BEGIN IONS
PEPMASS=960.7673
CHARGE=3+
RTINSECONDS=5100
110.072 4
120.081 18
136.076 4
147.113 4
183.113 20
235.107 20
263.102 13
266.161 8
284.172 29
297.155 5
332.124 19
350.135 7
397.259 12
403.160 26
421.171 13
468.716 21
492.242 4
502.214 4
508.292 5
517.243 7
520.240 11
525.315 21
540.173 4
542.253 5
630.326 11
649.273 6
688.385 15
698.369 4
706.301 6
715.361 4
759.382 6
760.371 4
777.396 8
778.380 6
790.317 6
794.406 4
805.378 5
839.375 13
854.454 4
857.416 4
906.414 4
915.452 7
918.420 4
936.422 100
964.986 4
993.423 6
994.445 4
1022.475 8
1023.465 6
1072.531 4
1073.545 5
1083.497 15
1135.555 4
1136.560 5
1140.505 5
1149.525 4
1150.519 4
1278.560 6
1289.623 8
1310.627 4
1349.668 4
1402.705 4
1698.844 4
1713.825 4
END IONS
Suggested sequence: DFSAVEGVSMEP[Oxidation]GTFNLFPC[Trioxidation]YQIHK
Confidence in the match: more likely than not, 75%
Other possibilities: DFSAVEGVSM[Oxidation]EPGTFNLFPC[Trioxidation]YQIHK (less likely, 10%)
The fragments leave the site open.
Measured neutral mass: 2879.280 Da
Fragment assignments, taking the likeliest candidate: 936.42 [y7], 284.17 [y2], 403.16 [b4-H2O], 468.72 [y7(2+)], 525.32 [y4], 235.11 [a2], 332.12 [b3-H2O], 120.08 [imm. F], 1083.50 [y8], 688.39 [y5], 421.17 [b4], 263.10 [b2], 839.38 [y6], 397.26 [y3], 520.24 [b5], 266.16 [y2-H2O], 350.14 [b3], 706.30 [b7], 649.27 [b6], 790.32 [int PC[Trioxidation]YQIH], 1023.47 [b10], 508.29 [y4-NH3], 542.25 [y8(2+)], 805.38 [b8], 147.11 [y1], 540.17 [int PC[Trioxidation]YQ], 1310.63 [y10], 136.08 [imm. Y], 492.24 [a5], 110.07 [imm. H]

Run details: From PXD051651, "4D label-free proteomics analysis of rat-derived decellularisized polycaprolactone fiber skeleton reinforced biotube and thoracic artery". Species sampled: Rattus norvegicus. Decellularized scaffolds trypsin-digested; peptides separated on EASY-nLC 1000 nano-UHPLC, NSI ionization, analysed label-free (4D) on Orbitrap Exploris 480. The sample: material: decellularized polycaprolactone fiber reinforced biotube. Digestion protease: trypsin. Fragmentation | HCD.